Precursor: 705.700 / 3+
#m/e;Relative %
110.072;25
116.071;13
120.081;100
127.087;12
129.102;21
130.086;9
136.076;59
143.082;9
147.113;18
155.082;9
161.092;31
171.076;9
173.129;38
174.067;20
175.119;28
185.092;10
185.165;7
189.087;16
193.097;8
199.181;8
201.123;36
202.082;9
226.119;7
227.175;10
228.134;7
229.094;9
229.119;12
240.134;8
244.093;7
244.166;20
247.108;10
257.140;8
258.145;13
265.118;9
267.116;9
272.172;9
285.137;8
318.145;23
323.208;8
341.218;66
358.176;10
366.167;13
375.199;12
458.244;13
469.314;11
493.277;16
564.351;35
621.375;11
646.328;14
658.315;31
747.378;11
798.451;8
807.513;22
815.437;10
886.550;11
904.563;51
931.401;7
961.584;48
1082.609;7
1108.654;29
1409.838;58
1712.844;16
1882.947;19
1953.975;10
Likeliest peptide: TSNNSFENLFGPPIQKPPK (confidence 99%)
Theoretical neutral mass: 2114.0797 Da
Matched intensity: 42%
Organism: Spodoptera frugiperda
Precursor neutral mass: 2114.078 Da
Residues the ladder does not order: T1-S2, N3-L9, P13-Q15
Labelled peaks: 147.113 y1 | 244.166 y2 | 341.218 y3 | 469.314 y4 | 807.513 y7 | 904.563 y8 | 961.584 y9 | 1108.654 y10 | 189.087 b2 | 129.102 y1-H2O | 130.086 y1-NH3 | 323.208 y3-H2O | 171.076 b2-H2O | 161.092 a2 | 375.199 internal-NLF | 564.351 internal-PPIQK | 120.081 imm F

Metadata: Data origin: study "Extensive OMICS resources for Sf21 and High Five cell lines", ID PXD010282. Organisms in this study: Spodoptera frugiperda and Trichoplusia ni. Proteins were digested with trypsin. The software merged each recognised isotope cluster into one peak at charge 1.